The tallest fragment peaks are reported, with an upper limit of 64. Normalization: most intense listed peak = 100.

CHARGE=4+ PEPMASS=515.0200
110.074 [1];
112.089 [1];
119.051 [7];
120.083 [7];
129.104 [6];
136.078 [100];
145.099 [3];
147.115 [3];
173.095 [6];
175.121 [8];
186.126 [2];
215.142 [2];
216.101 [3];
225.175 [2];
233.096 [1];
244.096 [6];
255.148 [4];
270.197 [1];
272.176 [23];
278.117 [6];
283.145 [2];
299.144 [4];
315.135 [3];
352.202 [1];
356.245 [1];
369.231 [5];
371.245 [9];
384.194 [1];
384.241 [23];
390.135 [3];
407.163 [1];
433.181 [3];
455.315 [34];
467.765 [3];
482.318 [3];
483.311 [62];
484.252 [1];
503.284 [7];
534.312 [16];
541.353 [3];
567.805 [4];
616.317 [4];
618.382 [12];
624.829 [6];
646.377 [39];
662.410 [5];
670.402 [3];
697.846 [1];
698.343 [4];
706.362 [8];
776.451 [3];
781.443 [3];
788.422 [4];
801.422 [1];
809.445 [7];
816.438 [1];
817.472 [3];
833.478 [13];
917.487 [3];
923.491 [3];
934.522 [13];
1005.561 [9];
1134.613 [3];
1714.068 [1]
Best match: RINVYYNEATGNKYVPR (0.90)
Molecular formula: C92H141N27O27
Calculated mass: 2056.0490 Da
Precursor mass error: +0.9 ppm
Bond coverage: 15 of 16
Protein match: Tubulin beta-2B chain (TUBB2B, Q9BVA1)
Stretches of unproven order: R1-I2
Peak identities: {"immonium R-NH3": 112.089, "immonium Y": 136.078, "internal AT-CO": 145.099, "internal AT": 173.095, "y1": 175.121, "y3^2": 186.126, "internal NE-CO": 216.101, "internal NE": 244.096, "y2-NH3": 255.148, "b2": 270.197, "y2": 272.176, "internal YN": 278.117, "internal NEA": 315.135, "a3": 356.245, "y3": 371.245, "b3": 384.241, "internal YNE": 407.163, "a4": 455.315, "y8^2": 467.765, "b4": 483.311, "y9^2": 503.284, "y4": 534.312, "y10^2": 567.805, "y11-NH3^2": 616.317, "a5": 618.382, "y11^2": 624.829, "b5": 646.377, "y5": 662.410, "y12-NH3^2": 697.846, "b12^2": 698.343, "y12^2": 706.362, "y6": 776.451, "a6": 781.443, "b6": 809.445, "y7": 833.478, "b7": 923.491, "y8": 934.522, "y9": 1005.561, "y10": 1134.613}

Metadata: The analysed material came from Homo sapiens. The spectra were recorded with HCD fragmentation.